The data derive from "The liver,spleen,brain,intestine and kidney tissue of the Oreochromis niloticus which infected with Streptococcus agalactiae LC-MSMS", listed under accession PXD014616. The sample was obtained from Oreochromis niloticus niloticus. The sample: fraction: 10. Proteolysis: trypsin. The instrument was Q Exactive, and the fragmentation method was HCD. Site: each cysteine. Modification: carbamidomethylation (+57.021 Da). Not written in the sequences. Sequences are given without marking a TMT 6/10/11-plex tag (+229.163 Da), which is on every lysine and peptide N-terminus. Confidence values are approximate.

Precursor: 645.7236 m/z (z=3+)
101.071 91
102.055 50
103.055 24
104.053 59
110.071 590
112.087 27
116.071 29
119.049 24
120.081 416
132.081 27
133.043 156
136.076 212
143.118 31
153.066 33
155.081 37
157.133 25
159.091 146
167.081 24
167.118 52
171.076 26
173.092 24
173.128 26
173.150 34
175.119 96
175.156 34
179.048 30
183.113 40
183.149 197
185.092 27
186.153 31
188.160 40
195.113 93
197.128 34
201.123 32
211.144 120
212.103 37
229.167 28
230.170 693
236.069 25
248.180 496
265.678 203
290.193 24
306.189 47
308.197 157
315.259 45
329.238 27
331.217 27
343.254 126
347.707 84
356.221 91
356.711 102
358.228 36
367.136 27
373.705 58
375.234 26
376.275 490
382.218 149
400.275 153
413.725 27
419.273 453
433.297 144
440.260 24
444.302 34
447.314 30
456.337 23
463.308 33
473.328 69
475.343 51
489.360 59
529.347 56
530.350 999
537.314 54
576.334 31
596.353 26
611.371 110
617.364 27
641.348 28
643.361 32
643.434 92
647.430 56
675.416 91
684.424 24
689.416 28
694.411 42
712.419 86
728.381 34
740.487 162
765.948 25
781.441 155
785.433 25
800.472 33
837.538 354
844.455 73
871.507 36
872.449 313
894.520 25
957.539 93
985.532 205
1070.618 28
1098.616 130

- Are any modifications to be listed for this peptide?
  None to report.

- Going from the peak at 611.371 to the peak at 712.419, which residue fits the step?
  The difference is 101.048, which corresponds to threonine (T), residue mass 101.048.

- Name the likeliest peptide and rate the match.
  LGPNTCILPPLPGK (confidence 99%)

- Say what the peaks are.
  y3 at 530.35, tag ion at 230.17, y1 at 376.28, y6^2 at 419.27, y6 at 837.54, b6 at 872.45, b7 at 985.53, y3^2 at 265.68, y5 at 740.49, int. LPP at 308.20, immonium C(cam) at 133.04, b2 at 400.28, y2 at 433.30, b8 at 1098.62, b1 at 343.25, b4 at 611.37, a7 at 957.54, y4 at 643.43, b5 at 712.42, a6 at 844.46, a1 at 315.26, b5-H2O at 694.41, a8 at 1070.62, a5 at 684.42

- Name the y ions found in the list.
  y1, y2, y3, y4, y5 and y6.

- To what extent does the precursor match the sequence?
  Calc. m/z 645.7216, error +3.1 ppm.